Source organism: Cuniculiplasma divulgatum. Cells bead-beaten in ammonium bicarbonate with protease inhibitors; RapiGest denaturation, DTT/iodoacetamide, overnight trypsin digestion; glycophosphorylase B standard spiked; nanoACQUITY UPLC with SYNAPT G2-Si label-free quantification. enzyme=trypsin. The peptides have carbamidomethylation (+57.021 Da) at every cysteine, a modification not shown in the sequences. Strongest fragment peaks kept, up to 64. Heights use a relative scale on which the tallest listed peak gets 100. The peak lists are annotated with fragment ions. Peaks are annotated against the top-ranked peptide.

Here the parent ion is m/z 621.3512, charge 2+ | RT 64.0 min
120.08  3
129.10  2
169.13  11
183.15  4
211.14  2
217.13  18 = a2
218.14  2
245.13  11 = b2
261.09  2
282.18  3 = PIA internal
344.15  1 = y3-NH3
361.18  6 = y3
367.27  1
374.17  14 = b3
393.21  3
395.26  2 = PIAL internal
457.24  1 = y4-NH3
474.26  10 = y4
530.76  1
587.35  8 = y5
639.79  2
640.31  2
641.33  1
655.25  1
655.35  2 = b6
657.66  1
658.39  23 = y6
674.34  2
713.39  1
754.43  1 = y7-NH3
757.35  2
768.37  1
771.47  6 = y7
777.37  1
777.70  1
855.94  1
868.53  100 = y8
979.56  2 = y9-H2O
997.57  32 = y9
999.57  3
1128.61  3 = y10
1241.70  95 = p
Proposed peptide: LMEPIALIGER
Assignment confidence: 99%
Formula: C55H96N14O16S; Matched intensity: 87%; Backbone bonds with an ion: 8 of 10; Protein match: Small ribosomal subunit protein uS9 (rps9, A0A1N5VQZ2); Protein positions: 47-57; Taxon: Cuniculiplasma divulgatum; Neutral mass: 1240.688 Da